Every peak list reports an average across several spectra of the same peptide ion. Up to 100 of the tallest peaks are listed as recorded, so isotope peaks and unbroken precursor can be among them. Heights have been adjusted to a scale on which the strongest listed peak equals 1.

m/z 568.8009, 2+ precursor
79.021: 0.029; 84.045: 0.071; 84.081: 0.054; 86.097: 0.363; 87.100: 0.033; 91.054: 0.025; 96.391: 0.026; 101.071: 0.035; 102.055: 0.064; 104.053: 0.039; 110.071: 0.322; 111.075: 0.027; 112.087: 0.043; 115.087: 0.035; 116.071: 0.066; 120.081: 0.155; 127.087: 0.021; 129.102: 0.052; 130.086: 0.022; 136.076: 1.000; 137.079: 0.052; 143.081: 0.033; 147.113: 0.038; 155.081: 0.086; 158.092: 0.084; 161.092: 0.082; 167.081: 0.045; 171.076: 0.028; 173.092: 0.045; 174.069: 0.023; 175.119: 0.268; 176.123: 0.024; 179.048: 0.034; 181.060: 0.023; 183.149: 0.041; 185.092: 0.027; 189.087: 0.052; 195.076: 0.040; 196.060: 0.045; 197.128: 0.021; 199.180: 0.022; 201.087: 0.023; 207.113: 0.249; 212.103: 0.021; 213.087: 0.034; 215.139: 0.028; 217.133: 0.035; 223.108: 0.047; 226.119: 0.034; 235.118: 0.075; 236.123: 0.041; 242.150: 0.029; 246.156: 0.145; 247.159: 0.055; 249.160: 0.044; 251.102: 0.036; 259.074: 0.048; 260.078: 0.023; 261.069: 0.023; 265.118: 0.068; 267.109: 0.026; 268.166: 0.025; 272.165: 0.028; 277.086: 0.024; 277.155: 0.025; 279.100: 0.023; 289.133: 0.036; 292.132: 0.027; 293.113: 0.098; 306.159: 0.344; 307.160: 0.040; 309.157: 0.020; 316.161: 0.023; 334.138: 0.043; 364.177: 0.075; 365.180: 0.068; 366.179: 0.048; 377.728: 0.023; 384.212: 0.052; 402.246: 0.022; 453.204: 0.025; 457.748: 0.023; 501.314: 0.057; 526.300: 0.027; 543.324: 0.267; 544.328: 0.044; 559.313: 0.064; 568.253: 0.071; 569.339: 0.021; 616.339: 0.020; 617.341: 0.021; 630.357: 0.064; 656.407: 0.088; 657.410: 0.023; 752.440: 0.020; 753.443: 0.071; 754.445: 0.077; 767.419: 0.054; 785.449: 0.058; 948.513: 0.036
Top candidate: TSYEIPLGTR
Confidence: 0.99
Monoisotopic mass: 1135.5873 Da; Intensity explained: 41%; Order not shown by the fragments: T1-S2, P6-T9
Labelled peaks:
ion	m/z
y1 +R	175.12
y5	543.32
y5^2	272.17
y6 +I	656.41
y7 +E	785.45
y8 +Y	948.51
b2 +TS	189.09
y1-NH3	158.09
y3-NH3	316.16
y5-NH3	526.30
b2-H2O	171.08
b3-H2O	334.14
a2	161.09
internal-PLG	268.17
imm E-H2O	84.05
imm L/I	86.10
imm E	102.06
imm R-NH3	112.09
imm Y	136.08
imm L/I iso1	87.10
imm Y iso1	137.08
y1 iso1	176.12
y5 iso1	544.33
y6 iso1	657.41

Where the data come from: This sample is of Escherichia coli origin. The data were collected using HCD fragmentation.